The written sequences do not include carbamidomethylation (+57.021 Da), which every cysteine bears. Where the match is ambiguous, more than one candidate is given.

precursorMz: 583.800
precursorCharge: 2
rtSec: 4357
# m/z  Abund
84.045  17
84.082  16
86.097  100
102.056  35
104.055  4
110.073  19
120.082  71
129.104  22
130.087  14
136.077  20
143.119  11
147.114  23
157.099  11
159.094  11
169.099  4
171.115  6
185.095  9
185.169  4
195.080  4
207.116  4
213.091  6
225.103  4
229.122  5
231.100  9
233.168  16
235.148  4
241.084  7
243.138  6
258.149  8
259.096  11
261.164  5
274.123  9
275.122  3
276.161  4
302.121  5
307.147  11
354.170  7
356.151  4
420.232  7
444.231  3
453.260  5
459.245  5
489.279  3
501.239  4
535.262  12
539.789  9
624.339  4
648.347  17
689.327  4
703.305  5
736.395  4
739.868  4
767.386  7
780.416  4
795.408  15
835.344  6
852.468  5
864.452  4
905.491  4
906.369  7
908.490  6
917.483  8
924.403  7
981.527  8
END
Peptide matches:
#1 EELFLDLCK, probability 0.99
PTMs: only the fixed ones | Formula: C52H83N11O17S | Monoisotopic mass: 1165.5689 Da | Matched intensity: 64% | Backbone bonds with an ion: 7 of 8 | Taxon: Homo sapiens | Measured neutral mass: 1165.585 Da | Termini: one end was not made by the enzyme
Interpreted peaks: 84.045 is immonium E-18; 84.082 is immonium K-17; 86.097 is immonium L/I; 102.056 is a1; 120.082 is immonium F; 129.104 is y1-18; 130.087 is y1-17; 147.114 is y1; 229.122 is int. LD; 231.100 is a2; 233.168 is int. LF-28; 241.084 is b2-18; 243.138 is int. EL; 259.096 is b2; 261.164 is int. LF; 274.123 is int. LC; 307.147 is y2; 354.170 is b3-18; 420.232 is y3; 489.279 is int. LFLD; 501.239 is b4-18; 535.262 is y4; 648.347 is y5; 795.408 is y6

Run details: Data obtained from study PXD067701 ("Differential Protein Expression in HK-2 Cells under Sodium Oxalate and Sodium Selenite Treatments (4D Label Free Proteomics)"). Species sampled: Homo sapiens. Cleavage enzyme: trypsin. Acquisition details: instrument Q Exactive, fragmentation HCD.